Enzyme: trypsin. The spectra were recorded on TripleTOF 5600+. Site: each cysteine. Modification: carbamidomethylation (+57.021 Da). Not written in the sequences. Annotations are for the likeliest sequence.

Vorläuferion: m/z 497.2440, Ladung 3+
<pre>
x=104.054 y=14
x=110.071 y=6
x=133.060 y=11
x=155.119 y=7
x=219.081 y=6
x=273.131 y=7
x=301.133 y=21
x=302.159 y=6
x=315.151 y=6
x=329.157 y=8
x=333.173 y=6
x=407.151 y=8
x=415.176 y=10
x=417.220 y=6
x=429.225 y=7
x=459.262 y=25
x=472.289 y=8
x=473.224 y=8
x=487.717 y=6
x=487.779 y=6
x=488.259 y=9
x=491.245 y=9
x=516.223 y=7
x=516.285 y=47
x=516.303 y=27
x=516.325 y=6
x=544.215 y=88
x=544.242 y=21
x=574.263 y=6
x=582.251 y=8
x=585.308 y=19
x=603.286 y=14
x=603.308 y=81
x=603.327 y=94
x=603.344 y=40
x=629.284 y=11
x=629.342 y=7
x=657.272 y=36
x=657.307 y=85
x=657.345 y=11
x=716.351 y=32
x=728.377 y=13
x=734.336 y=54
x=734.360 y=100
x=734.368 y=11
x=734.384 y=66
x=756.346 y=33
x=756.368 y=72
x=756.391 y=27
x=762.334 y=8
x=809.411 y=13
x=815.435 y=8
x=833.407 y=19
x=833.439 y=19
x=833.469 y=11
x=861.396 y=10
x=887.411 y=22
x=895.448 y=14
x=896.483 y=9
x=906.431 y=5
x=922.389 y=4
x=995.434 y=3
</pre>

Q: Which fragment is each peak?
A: 104.05 = imm. M; 110.07 = imm. H; 219.08 = int MS; 273.13 = a2; 301.13 = b2; 302.16 = y6^2; 329.16 = b5^2; 415.18 = b3; 417.22 = y8^2; 459.26 = y4; 487.72 = b8^2; 491.25 = prec-H2O^3; 516.22 = a4; 516.29 = y5; 544.22 = b4; 585.31 = y6-H2O; 603.33 = y6; 657.31 = b5; 716.35 = y7-H2O; 728.38 = a6; 734.36 = y7; 756.37 = b6; 815.44 = y8-H2O; 833.44 = y8; 887.41 = b7

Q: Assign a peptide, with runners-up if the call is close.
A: HYNEIVMSGGNIR (very strong)

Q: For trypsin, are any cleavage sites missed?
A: None present.

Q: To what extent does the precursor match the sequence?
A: Theoretical m/z = 497.2454, thus error = -2.8 ppm.

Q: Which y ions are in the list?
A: y4, y5, y6, y7 and y8.

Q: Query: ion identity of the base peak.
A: m/z 734.360 is y7: the last 7 residues (MSGGNIR), charge 1+.